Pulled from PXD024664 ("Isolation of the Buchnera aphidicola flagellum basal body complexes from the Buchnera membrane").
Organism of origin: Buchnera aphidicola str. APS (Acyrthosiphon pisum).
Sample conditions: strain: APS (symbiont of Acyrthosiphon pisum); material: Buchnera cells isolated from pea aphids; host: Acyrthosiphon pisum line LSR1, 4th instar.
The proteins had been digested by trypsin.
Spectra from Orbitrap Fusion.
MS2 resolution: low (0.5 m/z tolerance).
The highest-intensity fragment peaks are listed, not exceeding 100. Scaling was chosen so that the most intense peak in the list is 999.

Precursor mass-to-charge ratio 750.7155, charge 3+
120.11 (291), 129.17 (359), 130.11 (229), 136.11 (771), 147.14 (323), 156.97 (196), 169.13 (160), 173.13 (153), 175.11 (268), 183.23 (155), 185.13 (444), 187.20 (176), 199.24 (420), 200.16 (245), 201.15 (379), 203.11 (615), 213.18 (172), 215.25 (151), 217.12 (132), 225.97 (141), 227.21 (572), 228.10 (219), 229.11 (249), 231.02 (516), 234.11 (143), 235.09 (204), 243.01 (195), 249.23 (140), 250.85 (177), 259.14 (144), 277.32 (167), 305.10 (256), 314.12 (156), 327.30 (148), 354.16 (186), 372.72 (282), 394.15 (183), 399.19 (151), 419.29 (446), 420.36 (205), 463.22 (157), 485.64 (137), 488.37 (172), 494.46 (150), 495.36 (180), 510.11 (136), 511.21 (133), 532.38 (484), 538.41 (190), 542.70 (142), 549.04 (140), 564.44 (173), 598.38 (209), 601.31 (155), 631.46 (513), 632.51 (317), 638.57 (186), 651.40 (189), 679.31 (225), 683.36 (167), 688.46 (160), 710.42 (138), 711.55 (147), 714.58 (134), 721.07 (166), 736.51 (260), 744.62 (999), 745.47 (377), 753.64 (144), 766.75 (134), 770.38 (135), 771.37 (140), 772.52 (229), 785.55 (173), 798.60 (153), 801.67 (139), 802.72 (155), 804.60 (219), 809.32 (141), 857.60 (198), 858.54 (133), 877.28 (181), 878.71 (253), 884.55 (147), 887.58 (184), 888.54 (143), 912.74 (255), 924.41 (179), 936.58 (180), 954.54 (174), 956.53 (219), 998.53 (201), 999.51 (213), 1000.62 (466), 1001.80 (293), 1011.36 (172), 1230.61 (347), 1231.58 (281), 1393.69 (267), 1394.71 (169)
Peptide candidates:
1. TEYTPHLDTGDYIIVINASK 99%
Molecular formula: C101H156N24O34
Mass error: +1.4 ppm
Fragment ions: y7 = 744.62 | Imm-Y = 136.11 | a2 = 203.11 | b2 = 231.02 | y6 = 631.46 | y5 = 532.38 | y4 = 419.29 | y7 isotope = 745.47 | y1-H2O = 129.17 | b11 = 1230.61 | y1 = 147.14 | b11 isotope = 1231.58 | b12 = 1393.69 | y3 = 305.10 | y16++ = 878.71 | y8 = 857.60 | b3 = 394.15 | b4 = 495.36 | b2-H2O = 213.18 | b12 isotope = 1394.71 | b12-H2O++ = 688.46 | y2 = 234.11 | y8 isotope = 858.54